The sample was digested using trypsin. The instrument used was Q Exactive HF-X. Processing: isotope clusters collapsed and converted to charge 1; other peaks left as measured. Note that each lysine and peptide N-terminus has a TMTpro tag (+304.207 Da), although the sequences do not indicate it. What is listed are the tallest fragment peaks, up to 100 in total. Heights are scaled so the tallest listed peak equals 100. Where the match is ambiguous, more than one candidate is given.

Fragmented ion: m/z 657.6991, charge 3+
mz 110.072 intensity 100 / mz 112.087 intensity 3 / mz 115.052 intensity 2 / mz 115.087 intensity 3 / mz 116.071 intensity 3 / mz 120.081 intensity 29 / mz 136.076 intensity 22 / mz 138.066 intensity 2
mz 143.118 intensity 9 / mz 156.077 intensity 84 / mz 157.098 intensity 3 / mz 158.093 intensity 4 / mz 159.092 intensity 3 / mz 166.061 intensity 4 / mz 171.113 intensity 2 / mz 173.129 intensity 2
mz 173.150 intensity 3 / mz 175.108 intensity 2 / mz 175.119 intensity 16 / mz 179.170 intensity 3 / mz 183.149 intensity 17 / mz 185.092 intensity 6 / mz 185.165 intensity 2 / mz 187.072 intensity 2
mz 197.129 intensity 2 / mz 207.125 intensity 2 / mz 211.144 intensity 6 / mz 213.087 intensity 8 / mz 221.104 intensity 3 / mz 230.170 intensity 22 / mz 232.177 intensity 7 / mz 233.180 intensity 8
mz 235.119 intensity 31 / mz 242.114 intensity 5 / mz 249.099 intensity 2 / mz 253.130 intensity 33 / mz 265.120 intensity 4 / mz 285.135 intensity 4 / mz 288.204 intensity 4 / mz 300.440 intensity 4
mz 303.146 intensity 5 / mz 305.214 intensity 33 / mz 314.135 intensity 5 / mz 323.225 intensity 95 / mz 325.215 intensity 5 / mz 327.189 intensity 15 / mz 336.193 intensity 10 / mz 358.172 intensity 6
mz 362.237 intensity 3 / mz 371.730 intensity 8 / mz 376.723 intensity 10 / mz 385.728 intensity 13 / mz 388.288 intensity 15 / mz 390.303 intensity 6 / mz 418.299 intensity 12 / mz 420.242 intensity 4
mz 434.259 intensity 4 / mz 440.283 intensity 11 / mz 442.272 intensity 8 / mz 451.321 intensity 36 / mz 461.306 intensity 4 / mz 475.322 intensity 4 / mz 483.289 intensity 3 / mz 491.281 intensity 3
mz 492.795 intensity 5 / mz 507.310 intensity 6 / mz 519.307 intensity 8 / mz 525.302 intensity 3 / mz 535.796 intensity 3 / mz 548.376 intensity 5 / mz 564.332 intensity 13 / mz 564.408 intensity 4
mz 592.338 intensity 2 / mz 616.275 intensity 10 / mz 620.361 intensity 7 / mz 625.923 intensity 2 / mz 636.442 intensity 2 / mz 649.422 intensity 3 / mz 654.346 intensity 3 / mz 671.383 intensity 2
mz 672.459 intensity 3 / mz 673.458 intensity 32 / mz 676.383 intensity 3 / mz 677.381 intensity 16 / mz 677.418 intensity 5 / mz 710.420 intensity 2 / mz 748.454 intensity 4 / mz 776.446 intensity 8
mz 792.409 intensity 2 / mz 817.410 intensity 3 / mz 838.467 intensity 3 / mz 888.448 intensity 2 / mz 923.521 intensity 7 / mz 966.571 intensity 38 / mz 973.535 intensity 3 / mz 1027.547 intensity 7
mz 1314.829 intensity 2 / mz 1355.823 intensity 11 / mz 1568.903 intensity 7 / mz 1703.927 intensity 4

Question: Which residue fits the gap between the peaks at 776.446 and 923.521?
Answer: The gap amounts to 147.075; the matching residue is phenylalanine (F) at residue mass 147.068.

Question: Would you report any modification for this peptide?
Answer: No modifications to list.

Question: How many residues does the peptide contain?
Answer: A total of 12 residues.

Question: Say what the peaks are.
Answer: 110.072 Imm-H; 120.081 Imm-F; 138.066 y1-18; 156.077 y1; 285.135 y2-18; 303.146 y2; 305.214 whole tag; 314.135 int(PDT); 390.303 a1; 418.299 b1; 616.275 y5; 620.361 b3; 677.381 b4; 748.454 a5; 776.446 b5; 923.521 b6; 1355.823 b7

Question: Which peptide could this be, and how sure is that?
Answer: LSDGVFKPDTFH [0.99]

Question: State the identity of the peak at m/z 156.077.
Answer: That's y1 at m/z 156.077, in other words the last residue (H), charge 1+.